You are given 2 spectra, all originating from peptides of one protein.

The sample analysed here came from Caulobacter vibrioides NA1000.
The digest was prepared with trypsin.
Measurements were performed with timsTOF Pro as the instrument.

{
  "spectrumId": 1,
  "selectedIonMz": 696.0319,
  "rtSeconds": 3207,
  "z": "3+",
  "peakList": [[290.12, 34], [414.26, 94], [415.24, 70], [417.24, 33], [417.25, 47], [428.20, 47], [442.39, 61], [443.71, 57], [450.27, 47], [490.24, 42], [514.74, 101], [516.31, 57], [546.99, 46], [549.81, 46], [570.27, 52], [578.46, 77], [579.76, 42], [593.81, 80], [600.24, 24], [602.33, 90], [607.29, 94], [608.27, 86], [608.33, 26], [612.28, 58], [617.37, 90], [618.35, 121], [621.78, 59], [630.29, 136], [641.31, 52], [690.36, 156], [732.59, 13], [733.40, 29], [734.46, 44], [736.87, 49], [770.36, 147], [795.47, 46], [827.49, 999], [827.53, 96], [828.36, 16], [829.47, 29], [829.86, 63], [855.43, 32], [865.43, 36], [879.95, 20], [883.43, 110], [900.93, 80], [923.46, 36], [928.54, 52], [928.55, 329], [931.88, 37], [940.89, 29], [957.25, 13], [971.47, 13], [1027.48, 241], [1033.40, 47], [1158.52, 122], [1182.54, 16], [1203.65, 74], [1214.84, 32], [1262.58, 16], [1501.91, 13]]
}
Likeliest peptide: EFHDAGLLSGMTPLTVLER
Estimated confidence: strong, 90%
Peak annotations: 290.12 = internal GMT, 414.26 = y7++, 417.24 = y3, 516.31 = y4, 549.81 = y10-H2O++, 579.76 = b11++, 593.81 = y11-NH3++, 600.24 = b5, 602.33 = y11++, 617.37 = y5, 630.29 = b12++, 690.36 = prec-NH3+++, 770.36 = b7, 827.49 = y7, 855.43 = a8, 865.43 = b8-H2O, 883.43 = b8, 928.54 = y8, 1027.48 = b10, 1158.52 = b11, 1203.65 = y11

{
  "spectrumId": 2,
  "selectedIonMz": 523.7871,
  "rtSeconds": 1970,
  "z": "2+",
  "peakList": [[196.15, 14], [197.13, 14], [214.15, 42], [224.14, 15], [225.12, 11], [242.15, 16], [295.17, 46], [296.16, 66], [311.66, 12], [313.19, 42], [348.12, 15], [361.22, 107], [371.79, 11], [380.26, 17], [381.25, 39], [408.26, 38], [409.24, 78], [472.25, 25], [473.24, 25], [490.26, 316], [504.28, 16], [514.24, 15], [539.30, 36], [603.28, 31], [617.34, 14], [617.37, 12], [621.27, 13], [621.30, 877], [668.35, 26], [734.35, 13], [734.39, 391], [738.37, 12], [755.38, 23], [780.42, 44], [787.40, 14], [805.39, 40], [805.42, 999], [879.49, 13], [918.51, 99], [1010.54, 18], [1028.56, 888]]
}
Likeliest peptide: QIALMESVR
Estimated confidence: very strong, 99%
Peak annotations: 214.15 = a2, 224.14 = b2-H2O, 225.12 = b2-NH3, 242.15 = b2, 295.17 = b3-H2O, 296.16 = b3-NH3, 313.19 = b3, 348.12 = internal MES, 361.22 = y3, 408.26 = b4-H2O, 409.24 = b4-NH3, 472.25 = y4-H2O, 490.26 = y4, 539.30 = b5-H2O, 621.30 = y5, 668.35 = b6-H2O, 734.39 = y6, 755.38 = b7-H2O, 805.42 = y7, 918.51 = y8

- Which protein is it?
  Conserved hypothetical cytosolic protein (CCNA_01139, A0A0H3C6K4).

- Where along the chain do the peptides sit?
  QIALMESVR (258-266), EFHDAGLLSGMTPLTVLER (576-594).

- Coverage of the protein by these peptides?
  5% coverage, from 28 of 607 residues.